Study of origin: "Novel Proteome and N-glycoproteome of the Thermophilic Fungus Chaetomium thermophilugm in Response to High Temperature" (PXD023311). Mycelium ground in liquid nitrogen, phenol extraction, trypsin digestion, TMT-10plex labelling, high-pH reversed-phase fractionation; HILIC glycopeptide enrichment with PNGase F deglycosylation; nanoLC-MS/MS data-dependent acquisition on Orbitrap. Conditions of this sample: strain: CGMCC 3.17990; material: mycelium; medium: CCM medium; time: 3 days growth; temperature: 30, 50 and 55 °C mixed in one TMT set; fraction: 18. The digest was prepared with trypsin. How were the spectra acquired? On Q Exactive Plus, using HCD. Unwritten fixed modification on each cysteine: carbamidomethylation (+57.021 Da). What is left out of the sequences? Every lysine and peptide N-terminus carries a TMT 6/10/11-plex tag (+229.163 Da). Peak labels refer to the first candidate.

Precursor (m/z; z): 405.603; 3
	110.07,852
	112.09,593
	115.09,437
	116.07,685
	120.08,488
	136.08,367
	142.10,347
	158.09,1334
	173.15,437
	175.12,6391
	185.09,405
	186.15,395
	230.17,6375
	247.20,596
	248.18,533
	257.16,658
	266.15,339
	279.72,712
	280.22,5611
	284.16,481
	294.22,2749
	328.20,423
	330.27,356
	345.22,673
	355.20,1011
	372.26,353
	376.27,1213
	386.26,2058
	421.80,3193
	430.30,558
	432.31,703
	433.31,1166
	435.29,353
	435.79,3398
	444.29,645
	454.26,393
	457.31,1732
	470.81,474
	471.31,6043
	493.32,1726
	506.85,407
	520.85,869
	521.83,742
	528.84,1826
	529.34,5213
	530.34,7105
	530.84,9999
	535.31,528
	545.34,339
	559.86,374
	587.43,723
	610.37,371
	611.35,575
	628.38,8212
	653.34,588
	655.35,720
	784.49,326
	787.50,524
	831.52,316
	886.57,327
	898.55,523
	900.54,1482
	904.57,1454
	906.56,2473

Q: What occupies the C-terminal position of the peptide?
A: The residue is arginine (R).

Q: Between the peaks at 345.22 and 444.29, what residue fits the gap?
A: A difference of 99.07 is observed; it matches valine (V), residue mass 99.07.

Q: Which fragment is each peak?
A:
mz,ion
175.12,y1
345.22,y3
444.29,y4
628.38,y6
587.43,b1
294.22,b1^2
386.26,b3^2
435.79,b4^2
471.31,b5^2
520.85,b6^2
158.09,y1-NH3
257.16,y2-NH3
328.20,y3-NH3
610.37,y6-H2O
611.35,y6-NH3
266.15,internal PSV-H2O
284.16,internal PSV
355.20,internal PSVA
454.26,internal PSVAV
112.09,Imm-R-NH3
230.17,intact tag

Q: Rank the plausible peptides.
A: KPSVAVR (confident)